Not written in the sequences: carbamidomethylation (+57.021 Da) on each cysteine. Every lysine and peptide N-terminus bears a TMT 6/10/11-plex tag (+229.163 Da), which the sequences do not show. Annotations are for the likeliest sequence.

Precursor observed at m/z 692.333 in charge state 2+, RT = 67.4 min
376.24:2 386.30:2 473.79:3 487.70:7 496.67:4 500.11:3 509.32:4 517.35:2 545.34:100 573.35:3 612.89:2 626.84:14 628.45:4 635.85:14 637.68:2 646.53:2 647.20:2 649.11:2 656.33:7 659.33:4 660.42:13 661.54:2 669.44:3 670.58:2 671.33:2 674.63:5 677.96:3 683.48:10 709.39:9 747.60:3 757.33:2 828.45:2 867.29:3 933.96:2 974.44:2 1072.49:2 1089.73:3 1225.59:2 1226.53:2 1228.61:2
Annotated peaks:
545.34  b7²⁺
626.84  b8²⁺
683.48  precursor-H2O²⁺
1089.73  b7
867.29  y7
386.30  b1
757.33  b4-NH3
517.35  b2
1072.49  b7-NH3
974.44  b6
828.45  b5-NH3
Best candidate: RMPCAEDYL (confidence 98%)
Elemental formula: C56[13C]4H95N14[15N]O18S2 | Monoisotopic mass: 1382.6525 Da | Intensity explained: 55% | Backbone bonds with an ion: 5 of 8 | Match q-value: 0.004 | From protein: Albumin (ALB, P02768) | Neutral mass: 1382.651 Da | Specificity: one end was not made by the enzyme | Order not shown by the fragments: P3-E6

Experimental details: The sample material stems from Homo sapiens. The sample: material: bronchoalveolar lavage fluid supernatant; mixed groups: active TB pretreatment and end of treatment in one TMT set; extract: albumin and IgG depleted, C18 StageTip fractionated peptides; fraction: fraction 3. Enzyme: trypsin. Instrument = Orbitrap Fusion Lumos; fragmentation = CID. Fragment masses are of low resolution, good to about 0.5 m/z.